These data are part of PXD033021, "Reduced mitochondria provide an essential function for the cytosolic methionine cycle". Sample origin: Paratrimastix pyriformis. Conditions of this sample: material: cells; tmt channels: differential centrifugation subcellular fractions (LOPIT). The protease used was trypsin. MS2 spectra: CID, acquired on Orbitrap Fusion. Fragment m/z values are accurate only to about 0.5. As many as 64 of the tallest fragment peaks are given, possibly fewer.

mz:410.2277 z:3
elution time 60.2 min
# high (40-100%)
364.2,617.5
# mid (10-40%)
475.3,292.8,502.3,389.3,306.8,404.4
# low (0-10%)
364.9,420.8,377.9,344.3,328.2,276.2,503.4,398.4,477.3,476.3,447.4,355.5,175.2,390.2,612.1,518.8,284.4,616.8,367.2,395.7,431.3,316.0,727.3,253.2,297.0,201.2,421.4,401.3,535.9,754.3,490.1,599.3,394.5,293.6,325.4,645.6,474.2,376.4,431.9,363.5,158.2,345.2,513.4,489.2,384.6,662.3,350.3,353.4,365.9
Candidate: (tmt)-NMHDILTR
Match confidence: high
Alternatives: n/a
Chemical formula: C49[13C]4H90N15[15N]O15S
Monoisotopic mass: 1227.6597 Da
Precursor error: +1.3 ppm
Share of listed intensity explained: 76%
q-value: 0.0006
Organism: Paratrimastix pyriformis
Stretches of unproven order: none
Ions assigned:
y(1)	175.2
y(2)	276.2
y(3)	389.3
y(4)	502.3
y(5)	617.5
y(6)^2	377.9
b(1)	344.3
b(2)	475.3
b(3)^2	306.8
b(4)	727.3
b(4)^2	364.2
b(5)^2	420.8
b(6)^2	477.3
b(7)-H2O^2	518.8
a(2)	447.4
precursor-H2O^3	404.4
y(3)+i	390.2
b(2)+i	476.3
y(4)+i	503.4